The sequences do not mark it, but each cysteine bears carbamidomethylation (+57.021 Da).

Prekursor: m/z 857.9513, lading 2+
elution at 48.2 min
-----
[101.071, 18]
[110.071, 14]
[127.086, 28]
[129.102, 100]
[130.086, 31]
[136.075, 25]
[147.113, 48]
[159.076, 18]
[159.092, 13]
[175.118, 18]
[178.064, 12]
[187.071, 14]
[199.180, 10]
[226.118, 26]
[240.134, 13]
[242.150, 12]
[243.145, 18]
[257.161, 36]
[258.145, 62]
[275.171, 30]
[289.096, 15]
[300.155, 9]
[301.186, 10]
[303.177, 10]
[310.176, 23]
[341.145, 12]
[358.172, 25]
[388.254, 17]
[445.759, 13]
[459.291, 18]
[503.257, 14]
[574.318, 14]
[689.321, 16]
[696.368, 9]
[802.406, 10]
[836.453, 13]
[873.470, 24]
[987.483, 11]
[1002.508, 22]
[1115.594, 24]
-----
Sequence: [Carbamyl]-DAKNKLEGLEDALQK
Estimated confidence: very high, 98%
Close rivals: none in contention
Precursor mass error: -1.0 ppm | Share of listed intensity explained: 58% | Bonds covered: 9 of 14 | Precursor neutral mass: 1713.888 Da | Order not fixed by the main ion series: D1-K3, N4-K5, G8-E10
Matched peaks:
-----
[101.071, 18] (Q immonium)
[110.071, 14] (?)
[127.086, 28] (?)
[129.102, 100] (y1-H2O)
[130.086, 31] (y1-NH3)
[136.075, 25] (?)
[147.113, 48] (y1)
[159.076, 18] (?)
[159.092, 13] (?)
[175.118, 18] (?)
[178.064, 12] (?)
[187.071, 14] (?)
[199.180, 10] (?)
[226.118, 26] (?)
[240.134, 13] (?)
[242.150, 12] (?)
[243.145, 18] (?)
[257.161, 36] (y2-H2O)
[258.145, 62] (y2-NH3)
[275.171, 30] (y2)
[289.096, 15] (?)
[300.155, 9] (int. LEG)
[301.186, 10] (?)
[303.177, 10] (?)
[310.176, 23] (?)
[341.145, 12] (b3-NH3)
[358.172, 25] (b3)
[388.254, 17] (y3)
[445.759, 13] (?)
[459.291, 18] (y4)
[503.257, 14] (?)
[574.318, 14] (y5)
[689.321, 16] (?)
[696.368, 9] (b6-NH3)
[802.406, 10] (?)
[836.453, 13] (?)
[873.470, 24] (y8)
[987.483, 11] (?)
[1002.508, 22] (y9)
[1115.594, 24] (y10)
-----

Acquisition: This sample is of Homo sapiens origin. Conditions of this sample: clinical group: histologically normal; time: adult; material: esophagus; extract: SDS-PAGE gel protein fractionation; method: gel fractionation, LTQ Orbitrap Velos; fraction: 10. The enzyme used for digestion was trypsin. Fragmentation used: HCD.